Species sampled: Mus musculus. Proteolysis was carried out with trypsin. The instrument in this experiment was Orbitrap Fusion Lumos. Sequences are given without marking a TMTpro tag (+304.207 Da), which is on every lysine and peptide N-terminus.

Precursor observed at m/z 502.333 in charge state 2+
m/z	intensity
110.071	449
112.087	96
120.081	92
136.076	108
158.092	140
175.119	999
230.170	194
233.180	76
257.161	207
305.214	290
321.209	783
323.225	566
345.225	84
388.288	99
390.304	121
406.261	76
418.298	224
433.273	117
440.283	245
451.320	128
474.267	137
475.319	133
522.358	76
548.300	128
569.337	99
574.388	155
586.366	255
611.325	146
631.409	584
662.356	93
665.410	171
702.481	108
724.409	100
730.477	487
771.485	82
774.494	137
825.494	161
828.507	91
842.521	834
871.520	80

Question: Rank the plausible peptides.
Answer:
1. IGVGVVR: 0.99

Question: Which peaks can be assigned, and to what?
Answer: imm. R-NH3 at 112.087, y1-NH3 at 158.092, y1 at 175.119, y2-NH3 at 257.161, intact tag at 305.214, a1 at 390.304, b1 at 418.298, b2 at 475.319, y6-NH3 at 569.337, b3 at 574.388, y6 at 586.366, b4 at 631.409, a5 at 702.481, b5 at 730.477

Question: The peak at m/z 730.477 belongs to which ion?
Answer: mz=730.477; ion=b5; description=the first 5 residues (IGVGV), charge 1+

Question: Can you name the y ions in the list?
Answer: y1 and y6.